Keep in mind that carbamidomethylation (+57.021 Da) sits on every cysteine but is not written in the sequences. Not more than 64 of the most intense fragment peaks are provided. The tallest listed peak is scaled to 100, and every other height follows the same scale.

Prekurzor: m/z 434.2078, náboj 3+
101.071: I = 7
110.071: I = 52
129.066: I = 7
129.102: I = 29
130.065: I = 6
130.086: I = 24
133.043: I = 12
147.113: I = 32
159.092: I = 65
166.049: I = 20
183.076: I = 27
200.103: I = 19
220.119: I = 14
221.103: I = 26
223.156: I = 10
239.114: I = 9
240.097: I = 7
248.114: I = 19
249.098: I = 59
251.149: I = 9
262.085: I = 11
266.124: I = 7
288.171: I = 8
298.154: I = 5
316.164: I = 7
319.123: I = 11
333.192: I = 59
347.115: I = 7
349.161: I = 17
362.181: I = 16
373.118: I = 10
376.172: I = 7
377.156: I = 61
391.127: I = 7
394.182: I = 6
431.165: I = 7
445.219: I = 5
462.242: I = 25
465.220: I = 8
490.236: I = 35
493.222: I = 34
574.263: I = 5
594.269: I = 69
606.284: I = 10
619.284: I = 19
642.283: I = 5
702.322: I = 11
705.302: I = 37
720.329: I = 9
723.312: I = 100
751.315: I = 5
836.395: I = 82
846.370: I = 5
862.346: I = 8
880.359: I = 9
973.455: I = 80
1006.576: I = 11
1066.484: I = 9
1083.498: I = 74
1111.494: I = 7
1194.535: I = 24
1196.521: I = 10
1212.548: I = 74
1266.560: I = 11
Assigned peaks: {"147.113": "y1 +K", "333.192": "y2 +W", "493.222": "y3 +C", "594.269": "y4 +T", "723.312": "y5 +E", "836.395": "y6 +I", "973.455": "y7 +H", "200.103": "b2 +AQ", "465.220": "b4 +QH", "129.102": "y1-18", "130.086": "y1-17", "316.164": "y2-17", "705.302": "y5-18", "1083.498": "y8-18", "1212.548": "y9-17", "606.284": "y9-18^2+", "183.076": "b2-17", "223.156": "internal-HI-28", "251.149": "internal-HI", "262.085": "internal-TC", "266.124": "internal-QH", "319.123": "internal-CW-28", "347.115": "internal-CW", "373.118": "internal-ETC-18", "391.127": "internal-ETC", "394.182": "internal-QQH", "101.071": "imm Q", "110.071": "imm H", "133.043": "imm C(cam)", "159.092": "imm W"}
Putative peptide: AQQHIETCWK - 99%
Modifications: only the fixed ones; Molecular formula: C56H85N17O17S; Precursor mass error: -1.1 ppm; Matched intensity: 66%; Bond coverage: 8 of 9; Order not fixed by the main ion series: A1-Q2

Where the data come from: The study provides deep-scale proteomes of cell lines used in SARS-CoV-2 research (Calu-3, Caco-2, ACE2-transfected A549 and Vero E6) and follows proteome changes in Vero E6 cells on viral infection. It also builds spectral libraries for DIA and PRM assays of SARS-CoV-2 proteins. The protease used was trypsin. Source instrument: Orbitrap Fusion Lumos.